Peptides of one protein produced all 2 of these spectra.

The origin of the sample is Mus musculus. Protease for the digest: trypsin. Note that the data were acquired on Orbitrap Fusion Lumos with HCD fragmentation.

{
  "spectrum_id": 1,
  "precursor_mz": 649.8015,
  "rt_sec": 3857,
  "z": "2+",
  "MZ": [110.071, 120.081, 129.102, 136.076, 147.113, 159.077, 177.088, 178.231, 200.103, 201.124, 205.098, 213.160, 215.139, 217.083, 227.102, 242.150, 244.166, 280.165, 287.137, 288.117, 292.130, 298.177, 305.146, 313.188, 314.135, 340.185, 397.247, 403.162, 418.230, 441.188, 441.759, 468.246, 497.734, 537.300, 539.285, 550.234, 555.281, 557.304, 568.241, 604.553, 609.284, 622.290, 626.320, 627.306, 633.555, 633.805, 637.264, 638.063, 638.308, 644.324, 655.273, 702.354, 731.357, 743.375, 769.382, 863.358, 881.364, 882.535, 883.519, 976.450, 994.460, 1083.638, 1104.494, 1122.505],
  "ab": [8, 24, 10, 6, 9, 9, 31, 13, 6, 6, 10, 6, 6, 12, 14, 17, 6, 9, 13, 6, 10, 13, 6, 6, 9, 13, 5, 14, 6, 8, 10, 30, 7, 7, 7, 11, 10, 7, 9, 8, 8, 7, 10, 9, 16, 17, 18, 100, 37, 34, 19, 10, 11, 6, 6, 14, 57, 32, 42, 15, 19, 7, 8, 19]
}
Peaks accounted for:
- 177.088: y2 +AS
- 305.146: y3 +Q
- 418.230: y4 +L
- 644.324: y6 +PE
- 731.357: y7 +S
- 205.098: b2 +FG
- 292.130: b3 +S
- 568.241: b5 +EF
- 655.273: b6 +S
- 881.364: b8 +PE
- 994.460: b9 +L
- 1122.505: b10 +Q
- 159.077: y2-H2O
- 287.137: y3-H2O
- 288.117: y3-NH3
- 626.320: y6-H2O
- 627.306: y6-NH3
- 403.162: b4-H2O
- 550.234: b5-H2O
- 637.264: b6-H2O
- 863.358: b8-H2O
- 976.450: b9-H2O
- 1104.494: b10-H2O
- 200.103: internal-QA
- 217.083: internal-SE
- 227.102: internal-PE
- 242.150: internal-LQ
- 313.188: internal-LQA
- 314.135: internal-SPE
- 340.185: internal-PEL
- 468.246: internal-PELQ
- 539.285: internal-PELQA
- 120.081: immonium F
Top hit: FGSEFSPELQAS
Match probability: 99%

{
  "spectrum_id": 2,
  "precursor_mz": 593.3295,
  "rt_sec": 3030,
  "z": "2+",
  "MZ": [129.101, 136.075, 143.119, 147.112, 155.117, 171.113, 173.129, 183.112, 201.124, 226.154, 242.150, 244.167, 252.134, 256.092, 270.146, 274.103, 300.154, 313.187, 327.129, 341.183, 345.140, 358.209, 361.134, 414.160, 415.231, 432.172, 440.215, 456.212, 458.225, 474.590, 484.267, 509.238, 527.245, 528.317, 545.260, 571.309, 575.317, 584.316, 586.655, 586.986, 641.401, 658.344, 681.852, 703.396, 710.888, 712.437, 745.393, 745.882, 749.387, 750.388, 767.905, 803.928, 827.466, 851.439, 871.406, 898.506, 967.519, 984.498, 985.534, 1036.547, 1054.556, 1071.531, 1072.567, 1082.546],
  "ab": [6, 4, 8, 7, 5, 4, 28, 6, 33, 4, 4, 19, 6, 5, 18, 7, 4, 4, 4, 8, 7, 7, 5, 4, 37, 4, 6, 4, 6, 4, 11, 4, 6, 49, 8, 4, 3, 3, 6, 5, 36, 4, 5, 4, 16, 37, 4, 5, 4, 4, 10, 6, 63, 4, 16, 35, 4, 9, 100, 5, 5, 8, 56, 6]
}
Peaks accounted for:
- 147.112: y1 +K
- 244.167: y2 +P
- 358.209: y3 +N
- 415.231: y4 +G
- 528.317: y5 +L
- 641.401: y6 +I
- 712.437: y7 +A
- 827.466: y8 +D
- 898.506: y9 +A
- 985.534: y10 +S
- 1072.567: y11 +S
- 201.124: b2 +LS
- 545.260: b6
- 658.344: b7 +I
- 129.101: y1-H2O
- 226.154: y2-H2O
- 967.519: y10-H2O
- 484.267: y10-H2O(2+)
- 1054.556: y11-H2O
- 183.112: b2-H2O
- 270.146: b3-H2O
- 341.183: b4-H2O
- 456.212: b5-H2O
- 527.245: b6-H2O
- 173.129: a2
- 143.119: internal-LG-CO
- 171.113: internal-LG
- 256.092: internal-SAD-H2O
- 274.103: internal-SAD
- 300.154: internal-DAI
- 345.140: internal-SADA
- 361.134: internal-SSAD
Top hit: LSSADAILGNPK
Match probability: 99%

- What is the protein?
  Hemoglobin fetal subunit beta (P02081, Bos taurus).

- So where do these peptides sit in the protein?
  LSSADAILGNPK (47-58), FGSEFSPELQAS (117-128).

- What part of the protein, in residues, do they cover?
  17%, that is 24 of 145 residues.